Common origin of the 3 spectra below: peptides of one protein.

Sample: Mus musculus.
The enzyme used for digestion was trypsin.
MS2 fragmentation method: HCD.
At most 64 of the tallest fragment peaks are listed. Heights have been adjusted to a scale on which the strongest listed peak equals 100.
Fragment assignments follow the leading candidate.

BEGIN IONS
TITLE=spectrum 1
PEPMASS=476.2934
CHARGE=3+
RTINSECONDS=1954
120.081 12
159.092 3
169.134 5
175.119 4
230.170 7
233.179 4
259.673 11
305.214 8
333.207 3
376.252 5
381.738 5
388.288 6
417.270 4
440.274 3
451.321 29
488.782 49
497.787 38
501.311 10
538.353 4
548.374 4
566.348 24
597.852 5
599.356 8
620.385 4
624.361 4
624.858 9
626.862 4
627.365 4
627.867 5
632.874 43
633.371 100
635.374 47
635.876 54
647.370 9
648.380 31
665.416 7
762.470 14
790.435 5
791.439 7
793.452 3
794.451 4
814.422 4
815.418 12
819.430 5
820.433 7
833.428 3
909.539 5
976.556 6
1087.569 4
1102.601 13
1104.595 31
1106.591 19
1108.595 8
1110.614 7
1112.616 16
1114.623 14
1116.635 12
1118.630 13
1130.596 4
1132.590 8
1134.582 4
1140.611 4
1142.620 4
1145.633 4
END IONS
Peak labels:
451.32 → y1+
566.35 → y2+
909.54 → y5+
259.67 → b2++
333.21 → b3++
381.74 → b4++
976.56 → b6+
488.78 → b6++
501.31 → b2-NH3+
648.38 → b3-NH3+
120.08 → Imm-F
305.21 → cleaved tag
Match: [+304.2071]-GRFPVN[+0.9840]K[+304.2071]
Estimated confidence: 98%

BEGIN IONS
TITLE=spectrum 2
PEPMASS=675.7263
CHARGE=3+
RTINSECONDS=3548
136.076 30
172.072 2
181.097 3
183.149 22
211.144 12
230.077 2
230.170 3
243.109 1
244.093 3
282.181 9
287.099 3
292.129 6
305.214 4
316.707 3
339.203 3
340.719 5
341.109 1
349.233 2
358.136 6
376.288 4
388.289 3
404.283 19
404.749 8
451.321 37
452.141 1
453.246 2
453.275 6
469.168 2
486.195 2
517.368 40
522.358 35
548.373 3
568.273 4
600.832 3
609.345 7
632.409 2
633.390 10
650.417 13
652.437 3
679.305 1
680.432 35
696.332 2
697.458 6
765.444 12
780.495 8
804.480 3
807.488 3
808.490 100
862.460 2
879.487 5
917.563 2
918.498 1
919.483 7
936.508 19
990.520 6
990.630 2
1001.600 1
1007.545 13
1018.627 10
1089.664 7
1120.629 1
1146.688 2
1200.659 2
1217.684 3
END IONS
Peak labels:
451.32 → y1+
522.36 → y2+
650.42 → y3+
765.44 → y4+
879.49 → y5+
936.51 → y6+
1007.55 → y7+
1120.63 → y8+
1217.68 → y9+
609.35 → y9++
404.28 → b1+
517.37 → b2+
680.43 → b3+
808.49 → b4+
1018.63 → b6+
1089.66 → b7+
1146.69 → b8+
632.41 → y3-H2O+
633.39 → y3-NH3+
862.46 → y5-NH3+
918.50 → y6-H2O+
919.48 → y6-NH3+
990.52 → y7-NH3+
1200.66 → y9-NH3+
600.83 → y9-NH3++
1001.60 → b6-NH3+
376.29 → a1+
652.44 → a3+
780.50 → a4+
990.63 → a6+
172.07 → int. GN
183.15 → int. PL-CO
211.14 → int. PL
230.08 → int. ND
243.11 → int. AGN
244.09 → int. DQ
282.18 → int. PLA
287.10 → int. GND
292.13 → int. YQ
339.20 → int. QPL
358.14 → int. NDQ
453.25 → int. PLAGN
568.27 → int. PLAGND
136.08 → Imm-Y
305.21 → cleaved tag
Match: [+304.2071]-VLYQPLAGNDQAK[+304.2071]
Estimated confidence: 99%

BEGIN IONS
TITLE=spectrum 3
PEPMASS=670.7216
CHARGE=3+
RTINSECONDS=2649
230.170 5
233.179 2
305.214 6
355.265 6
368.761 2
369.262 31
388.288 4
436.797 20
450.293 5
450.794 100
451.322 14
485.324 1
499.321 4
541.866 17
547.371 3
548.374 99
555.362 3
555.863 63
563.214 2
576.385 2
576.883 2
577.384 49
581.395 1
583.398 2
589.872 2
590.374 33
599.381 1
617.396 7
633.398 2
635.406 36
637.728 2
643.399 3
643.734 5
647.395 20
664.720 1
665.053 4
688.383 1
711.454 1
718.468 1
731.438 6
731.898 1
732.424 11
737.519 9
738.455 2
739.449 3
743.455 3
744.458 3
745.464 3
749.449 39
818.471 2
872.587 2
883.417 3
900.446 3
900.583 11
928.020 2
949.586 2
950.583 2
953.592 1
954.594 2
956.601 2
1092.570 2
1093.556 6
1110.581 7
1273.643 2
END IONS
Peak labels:
451.32 → y1+
548.37 → y2+
635.41 → y3+
749.45 → y4+
900.45 → y5+
1110.58 → y7+
1273.64 → y8+
737.52 → b1+
369.26 → b1++
900.58 → b2+
450.79 → b2++
499.32 → b3++
555.86 → b4++
688.38 → b6++
731.90 → b7++
617.40 → y3-H2O+
731.44 → y4-H2O+
732.42 → y4-NH3+
883.42 → y5-NH3+
1092.57 → y7-H2O+
1093.56 → y7-NH3+
872.59 → a2+
664.72 → precursor-H2O+++
665.05 → precursor-NH3+++
563.21 → int. PIC[+47.9847]NS
305.21 → cleaved tag
Match: [+304.2071]-K[+304.2071]YPIC[+47.9847]NSPK[+304.2071]
Estimated confidence: 90%

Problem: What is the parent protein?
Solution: Receptor-type tyrosine-protein phosphatase zeta (Ptprz1, B9EKR1).